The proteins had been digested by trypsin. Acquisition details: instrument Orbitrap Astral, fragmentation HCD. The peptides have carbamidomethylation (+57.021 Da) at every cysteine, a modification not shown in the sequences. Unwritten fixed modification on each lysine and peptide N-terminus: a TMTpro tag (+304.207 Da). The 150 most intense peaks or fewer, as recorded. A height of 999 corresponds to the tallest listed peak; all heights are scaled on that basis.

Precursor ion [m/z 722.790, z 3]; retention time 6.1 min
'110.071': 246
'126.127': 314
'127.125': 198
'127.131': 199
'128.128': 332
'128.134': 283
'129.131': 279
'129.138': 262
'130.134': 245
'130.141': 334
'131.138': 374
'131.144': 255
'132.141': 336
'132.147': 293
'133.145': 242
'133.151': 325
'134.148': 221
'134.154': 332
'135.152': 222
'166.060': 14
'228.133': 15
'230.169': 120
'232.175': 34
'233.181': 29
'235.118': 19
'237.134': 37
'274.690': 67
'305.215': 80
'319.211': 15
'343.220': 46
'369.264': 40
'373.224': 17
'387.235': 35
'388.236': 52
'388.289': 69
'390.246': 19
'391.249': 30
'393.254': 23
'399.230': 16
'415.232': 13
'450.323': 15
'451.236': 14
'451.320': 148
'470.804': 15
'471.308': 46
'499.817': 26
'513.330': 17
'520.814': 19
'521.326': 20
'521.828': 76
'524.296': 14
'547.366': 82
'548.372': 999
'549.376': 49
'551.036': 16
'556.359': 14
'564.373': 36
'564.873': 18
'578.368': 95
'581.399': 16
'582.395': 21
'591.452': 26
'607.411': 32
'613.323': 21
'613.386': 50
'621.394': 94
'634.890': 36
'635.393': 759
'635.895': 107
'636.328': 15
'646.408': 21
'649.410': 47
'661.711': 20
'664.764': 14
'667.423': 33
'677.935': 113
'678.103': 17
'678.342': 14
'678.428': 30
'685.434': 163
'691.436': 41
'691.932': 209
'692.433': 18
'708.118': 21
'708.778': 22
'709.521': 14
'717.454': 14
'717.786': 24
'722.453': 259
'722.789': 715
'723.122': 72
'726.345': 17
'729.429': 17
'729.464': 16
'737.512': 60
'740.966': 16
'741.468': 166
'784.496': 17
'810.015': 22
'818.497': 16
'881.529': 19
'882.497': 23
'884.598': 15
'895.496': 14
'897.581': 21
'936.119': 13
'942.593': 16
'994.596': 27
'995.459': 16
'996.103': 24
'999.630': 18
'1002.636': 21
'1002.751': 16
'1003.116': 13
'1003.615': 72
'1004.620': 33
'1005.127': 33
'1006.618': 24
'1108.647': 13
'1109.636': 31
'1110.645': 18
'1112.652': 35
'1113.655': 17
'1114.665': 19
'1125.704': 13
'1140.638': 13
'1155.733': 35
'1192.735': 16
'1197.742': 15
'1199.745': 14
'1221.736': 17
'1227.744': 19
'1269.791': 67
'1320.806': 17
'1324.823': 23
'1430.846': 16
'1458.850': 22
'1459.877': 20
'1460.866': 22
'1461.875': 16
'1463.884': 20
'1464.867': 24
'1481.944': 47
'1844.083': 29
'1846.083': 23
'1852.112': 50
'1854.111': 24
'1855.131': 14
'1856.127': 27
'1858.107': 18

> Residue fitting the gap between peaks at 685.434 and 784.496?
Difference 99.062, in line with valine (V) (residue mass 99.068).

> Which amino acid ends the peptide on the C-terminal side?
That is lysine (K).

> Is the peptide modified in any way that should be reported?
Negative.

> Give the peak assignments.
mz,ion
451.320,y1+
548.372,y2+
274.690,y2++
685.434,y3+
343.220,y3++
784.496,y4+
897.581,y5+
613.386,y8++
737.512,b1+
369.264,b1++
884.598,b2+
471.308,b3++
521.828,b4++
1155.733,b5+
578.368,b5++
1269.791,b6+
635.393,b6++
691.932,b7++
1481.944,b8+
741.468,b8++
810.015,b9++
667.423,y3-H2O+
994.596,y6-NH3+
709.521,a1+
722.789,p+++
228.133,internal IN
235.118,internal HP
237.134,internal VH
110.071,imm. H
305.215,intact tag
126.127,reporter ion
127.125,reporter ion
127.131,reporter ion
128.128,reporter ion
128.134,reporter ion
129.131,reporter ion
129.138,reporter ion
130.134,reporter ion
130.141,reporter ion
131.138,reporter ion
131.144,reporter ion
132.141,reporter ion
132.147,reporter ion
133.145,reporter ion
133.151,reporter ion
134.148,reporter ion
134.154,reporter ion
135.152,reporter ion
549.376,y2+ 13C
635.895,b6++ 13C
692.433,b7++ 13C
723.122,p+++ 13C

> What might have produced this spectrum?
* KFGTINIVHPK 0.99

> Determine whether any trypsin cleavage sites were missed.
Missed sites: 1, after K1.